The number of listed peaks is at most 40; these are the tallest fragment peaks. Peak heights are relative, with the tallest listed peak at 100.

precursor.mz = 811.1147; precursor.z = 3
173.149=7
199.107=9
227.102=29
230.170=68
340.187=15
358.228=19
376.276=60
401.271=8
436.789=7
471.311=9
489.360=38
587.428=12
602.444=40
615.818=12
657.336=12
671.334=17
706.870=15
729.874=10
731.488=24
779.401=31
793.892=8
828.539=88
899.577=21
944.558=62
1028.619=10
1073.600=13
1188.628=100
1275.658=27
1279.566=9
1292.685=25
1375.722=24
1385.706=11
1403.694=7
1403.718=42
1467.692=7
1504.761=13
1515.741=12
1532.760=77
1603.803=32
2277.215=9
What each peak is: [(199.107, "int. PE-CO"), (227.102, "int. PE"), (230.170, "intact tag"), (340.187, "int. PEL"), (376.276, "y1"), (489.360, "y2"), (587.428, "b1"), (602.444, "y3"), (731.488, "y4"), (793.892, "b10-NH3²⁺"), (828.539, "y5"), (899.577, "y6"), (944.558, "b4"), (1028.619, "y7"), (1073.600, "b5"), (1188.628, "b6"), (1275.658, "b7"), (1375.722, "a8"), (1385.706, "b8-H2O"), (1403.718, "b8"), (1504.761, "a9"), (1515.741, "b9-NH3"), (1532.760, "b9"), (1603.803, "b10")]
ID: (tmt)-K(tmt)NQDEDSQEAPELLK(tmt)
Probability: 99%
PTMs: a TMT 6/10/11-plex tag on the N-terminus, a TMT 6/10/11-plex tag on K1 and a TMT 6/10/11-plex tag on K15
Calculated monoisotopic mass: 2430.3211 Da
Precursor error: +0.5 ppm
Protein: ATP-binding cassette sub-family F member 1 (ABCF1, A0A8I3N7G8)
Protein positions: 586-600
Organism: Canis lupus
Neutral mass: 2430.322 Da
Stretches of unproven order: N2-D4

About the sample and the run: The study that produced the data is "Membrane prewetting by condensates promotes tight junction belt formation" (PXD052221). Organism: Canis lupus familiaris. Recorded for this sample: strain: MDCK-II. Protease for the digest: trypsin. For these measurements the instrument was Orbitrap Fusion Lumos.